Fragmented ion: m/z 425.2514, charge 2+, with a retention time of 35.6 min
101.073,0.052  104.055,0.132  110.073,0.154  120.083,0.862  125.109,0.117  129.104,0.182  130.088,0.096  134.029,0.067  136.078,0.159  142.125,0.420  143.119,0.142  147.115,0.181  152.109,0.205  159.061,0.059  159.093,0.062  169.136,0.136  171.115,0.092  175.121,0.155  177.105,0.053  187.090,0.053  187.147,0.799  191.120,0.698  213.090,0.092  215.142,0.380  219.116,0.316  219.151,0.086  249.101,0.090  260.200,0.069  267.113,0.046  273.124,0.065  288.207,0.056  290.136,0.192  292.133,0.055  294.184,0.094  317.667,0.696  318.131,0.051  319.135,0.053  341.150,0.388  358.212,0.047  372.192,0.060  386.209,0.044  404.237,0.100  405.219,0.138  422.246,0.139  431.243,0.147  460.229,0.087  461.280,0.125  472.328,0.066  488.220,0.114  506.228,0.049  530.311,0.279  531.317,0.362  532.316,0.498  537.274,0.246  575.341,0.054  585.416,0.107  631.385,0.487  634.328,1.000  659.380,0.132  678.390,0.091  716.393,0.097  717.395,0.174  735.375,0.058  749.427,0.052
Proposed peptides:
1. AFVASNIK - confident, 99%
Monoisotopic mass: 848.4756 Da | Error: +14.9 ppm | Share of listed intensity explained: 31% | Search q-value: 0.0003
Peak identities: 147.115 is y1; 260.200 is y2; 461.280 is y4; 532.316 is y5; 631.385 is y6; 219.116 is b2; 129.104 is y1-H2O; 130.088 is y1-NH3; 191.120 is a2; 273.124 is internal ASN; 372.192 is internal VASN; 386.209 is internal ASNI; 405.219 is internal FVAS; 120.083 is imm(F)

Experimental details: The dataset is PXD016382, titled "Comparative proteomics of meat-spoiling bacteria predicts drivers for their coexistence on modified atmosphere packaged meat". Digestion of the proteins employed trypsin. Instrument: Q Exactive HF-X (fragmentation by HCD).